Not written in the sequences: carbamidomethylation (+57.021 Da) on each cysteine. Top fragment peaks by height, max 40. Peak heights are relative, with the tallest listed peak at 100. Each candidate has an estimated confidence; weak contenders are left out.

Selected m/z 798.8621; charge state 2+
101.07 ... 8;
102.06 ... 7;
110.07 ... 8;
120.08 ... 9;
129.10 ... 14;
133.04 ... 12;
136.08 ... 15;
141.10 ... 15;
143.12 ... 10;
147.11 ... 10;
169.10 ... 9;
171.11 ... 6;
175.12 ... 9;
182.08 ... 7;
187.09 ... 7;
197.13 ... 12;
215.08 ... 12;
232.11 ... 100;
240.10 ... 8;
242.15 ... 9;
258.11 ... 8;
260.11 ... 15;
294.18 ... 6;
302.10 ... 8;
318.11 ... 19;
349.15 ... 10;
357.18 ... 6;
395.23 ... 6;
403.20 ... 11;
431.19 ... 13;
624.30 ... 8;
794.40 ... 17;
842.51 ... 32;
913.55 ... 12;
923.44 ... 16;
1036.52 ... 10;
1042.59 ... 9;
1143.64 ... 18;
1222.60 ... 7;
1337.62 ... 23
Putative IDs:
- CVN[Deamidated]GEIEGLNDTFK	99%
Error: -2.6 ppm
Explained intensity: 52%
Backbone bonds with an ion: 9 of 13
Observed mass: 1595.710 Da
Residues whose order the peaks leave open: C1-V2, G4-E5, G8-L9, N10-D11
Ions assigned:
- 147.11: y1
- 294.18: y2
- 395.23: y3
- 624.30: y5
- 794.40: y7
- 923.44: y8
- 1036.52: y9
- 1222.60: y11
- 1337.62: y12
- 260.11: b2
- 129.10: y1-H2O
- 133.04: a1
- 232.11: a2
- 143.12: internal GL-CO
- 171.11: internal GL
- 302.10: internal N[Deamidated]GE
- 102.06: imm. E
- 120.08: imm. F

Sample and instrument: The sample was taken from Homo sapiens. Sample details: run type: fraction series; strain: MHCC97H; material: cells; health: hepatocellular carcinoma; method: Q Exactive, data-dependent LC-MS/MS. Peptides were fragmented with HCD.